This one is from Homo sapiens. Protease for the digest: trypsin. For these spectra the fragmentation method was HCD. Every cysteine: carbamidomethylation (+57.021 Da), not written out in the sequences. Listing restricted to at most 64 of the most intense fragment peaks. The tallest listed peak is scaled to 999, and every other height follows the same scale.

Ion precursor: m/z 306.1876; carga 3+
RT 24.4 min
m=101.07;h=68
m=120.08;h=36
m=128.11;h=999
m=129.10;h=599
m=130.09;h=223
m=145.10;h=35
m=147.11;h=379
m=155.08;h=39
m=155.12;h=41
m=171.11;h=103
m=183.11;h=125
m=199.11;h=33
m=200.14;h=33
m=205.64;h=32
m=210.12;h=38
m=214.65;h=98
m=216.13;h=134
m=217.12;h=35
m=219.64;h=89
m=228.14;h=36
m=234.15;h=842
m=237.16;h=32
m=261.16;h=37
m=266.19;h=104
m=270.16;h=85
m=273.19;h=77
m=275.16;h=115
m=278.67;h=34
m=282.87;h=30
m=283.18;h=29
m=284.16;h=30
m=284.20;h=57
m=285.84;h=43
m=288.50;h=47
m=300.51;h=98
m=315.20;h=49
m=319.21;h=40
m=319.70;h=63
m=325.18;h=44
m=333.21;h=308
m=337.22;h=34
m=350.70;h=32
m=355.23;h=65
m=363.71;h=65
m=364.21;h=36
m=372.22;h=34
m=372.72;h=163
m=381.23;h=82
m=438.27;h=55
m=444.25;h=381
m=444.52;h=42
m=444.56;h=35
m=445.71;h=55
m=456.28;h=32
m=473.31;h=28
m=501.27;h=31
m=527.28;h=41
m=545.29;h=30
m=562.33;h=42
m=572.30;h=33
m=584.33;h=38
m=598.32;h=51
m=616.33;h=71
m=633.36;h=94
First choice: (ac)-LKATQVSK - almost certain
Molecular formula: C40H73N11O13 | Calculated mass: 915.5389 Da | Precursor mass error: +2.2 ppm | Intensity explained: 74% | Backbone bonds with an ion: 7 of 7 | Organism: Homo sapiens | Precursor neutral mass: 915.541 Da
Ions assigned:
m=101.07;h=68 "imm Q"
m=120.08;h=36 "?"
m=128.11;h=999 "a1"
m=129.10;h=599 "y1-18"
m=130.09;h=223 "y1-17"
m=145.10;h=35 "?"
m=147.11;h=379 "y1"
m=155.08;h=39 "?"
m=155.12;h=41 "?"
m=171.11;h=103 "?"
m=183.11;h=125 "?"
m=199.11;h=33 "?"
m=200.14;h=33 "int(KA)"
m=205.64;h=32 "?"
m=210.12;h=38 "?"
m=214.65;h=98 "?"
m=216.13;h=134 "y2-18"
m=217.12;h=35 "y2-17"
m=219.64;h=89 "b4-18^2+"
m=228.14;h=36 "int(QV)"
m=234.15;h=842 "y2"
m=237.16;h=32 "?"
m=261.16;h=37 "?"
m=266.19;h=104 "b2-18"
m=270.16;h=85 "?"
m=273.19;h=77 "?"
m=275.16;h=115 "?"
m=278.67;h=34 "?"
m=282.87;h=30 "?"
m=283.18;h=29 "?"
m=284.16;h=30 "b5-17^2+"
m=284.20;h=57 "b2"
m=285.84;h=43 "?"
m=288.50;h=47 "?"
m=300.51;h=98 "prec-17^3+"
m=315.20;h=49 "y3-18"
m=319.21;h=40 "?"
m=319.70;h=63 "?"
m=325.18;h=44 "?"
m=333.21;h=308 "y3"
m=337.22;h=34 "b3-18"
m=350.70;h=32 "?"
m=355.23;h=65 "b3"
m=363.71;h=65 "?"
m=364.21;h=36 "?"
m=372.22;h=34 "y7-18^2+"
m=372.72;h=163 "y7-17^2+"
m=381.23;h=82 "y7^2+"
m=438.27;h=55 "b4-18"
m=444.25;h=381 "y4-17"
m=444.52;h=42 "?"
m=444.56;h=35 "?"
m=445.71;h=55 "?"
m=456.28;h=32 "b4"
m=473.31;h=28 "?"
m=501.27;h=31 "?"
m=527.28;h=41 "?"
m=545.29;h=30 "?"
m=562.33;h=42 "y5"
m=572.30;h=33 "?"
m=584.33;h=38 "?"
m=598.32;h=51 "?"
m=616.33;h=71 "y6-17"
m=633.36;h=94 "y6"